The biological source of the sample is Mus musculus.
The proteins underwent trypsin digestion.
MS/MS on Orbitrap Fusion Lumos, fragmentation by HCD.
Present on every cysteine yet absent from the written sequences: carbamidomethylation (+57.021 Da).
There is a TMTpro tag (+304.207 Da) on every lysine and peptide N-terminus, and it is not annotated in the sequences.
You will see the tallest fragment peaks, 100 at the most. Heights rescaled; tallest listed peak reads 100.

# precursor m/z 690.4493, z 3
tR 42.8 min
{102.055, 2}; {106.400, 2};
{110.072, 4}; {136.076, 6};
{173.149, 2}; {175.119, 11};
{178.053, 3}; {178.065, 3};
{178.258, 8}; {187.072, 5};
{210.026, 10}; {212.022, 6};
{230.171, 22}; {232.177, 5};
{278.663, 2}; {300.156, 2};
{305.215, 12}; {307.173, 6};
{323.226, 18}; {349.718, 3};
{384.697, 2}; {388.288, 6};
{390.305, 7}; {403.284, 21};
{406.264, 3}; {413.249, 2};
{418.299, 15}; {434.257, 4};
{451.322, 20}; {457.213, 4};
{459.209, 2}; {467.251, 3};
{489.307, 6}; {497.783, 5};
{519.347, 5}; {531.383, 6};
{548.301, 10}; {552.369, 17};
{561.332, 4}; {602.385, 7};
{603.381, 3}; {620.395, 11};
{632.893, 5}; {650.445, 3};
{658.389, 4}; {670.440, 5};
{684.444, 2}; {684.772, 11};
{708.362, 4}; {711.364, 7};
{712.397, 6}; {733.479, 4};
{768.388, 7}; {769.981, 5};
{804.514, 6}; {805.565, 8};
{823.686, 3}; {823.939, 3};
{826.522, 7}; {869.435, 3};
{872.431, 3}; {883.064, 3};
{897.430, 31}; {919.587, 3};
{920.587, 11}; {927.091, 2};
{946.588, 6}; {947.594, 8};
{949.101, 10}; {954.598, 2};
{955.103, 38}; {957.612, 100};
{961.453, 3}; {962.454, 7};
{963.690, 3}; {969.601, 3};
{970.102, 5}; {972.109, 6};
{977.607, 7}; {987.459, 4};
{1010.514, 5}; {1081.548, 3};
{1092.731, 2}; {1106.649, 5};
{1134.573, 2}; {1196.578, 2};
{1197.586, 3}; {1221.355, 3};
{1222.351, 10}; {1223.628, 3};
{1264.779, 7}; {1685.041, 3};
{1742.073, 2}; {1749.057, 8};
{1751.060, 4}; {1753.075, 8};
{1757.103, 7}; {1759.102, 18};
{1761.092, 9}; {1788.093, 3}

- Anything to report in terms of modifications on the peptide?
  Modifications to report: none.

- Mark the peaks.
  175.119 -> y1+, 805.565 -> y4+, 403.284 -> y4++, 920.587 -> y5+, 977.607 -> y6+, 489.307 -> y6++, 1106.649 -> y7+, 769.981 -> y8++, 826.522 -> y9++, 418.299 -> b1+, 531.383 -> b2+, 963.690 -> b3+, 1092.731 -> b4+, 1264.779 -> b6+, 632.893 -> b6++, 390.305 -> a1+, 684.444 -> prec-H2O+++, 684.772 -> prec-NH3+++, 102.055 -> immonium E, 305.215 -> cleaved tag

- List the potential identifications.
  LIKEGDVVKR
Confidence: 99%
Likely co-fragmented peptide: ENYGELADCCTK (3+), giving 451.322 -> y1+, 548.301 -> b2+, 552.369 -> y2+, 711.364 -> b3+, 712.397 -> y3+, 768.388 -> b4+, 872.431 -> y4+, 897.430 -> b5+, 987.459 -> y5+, 1010.514 -> b6+, 1081.548 -> b7+, 1196.578 -> b8+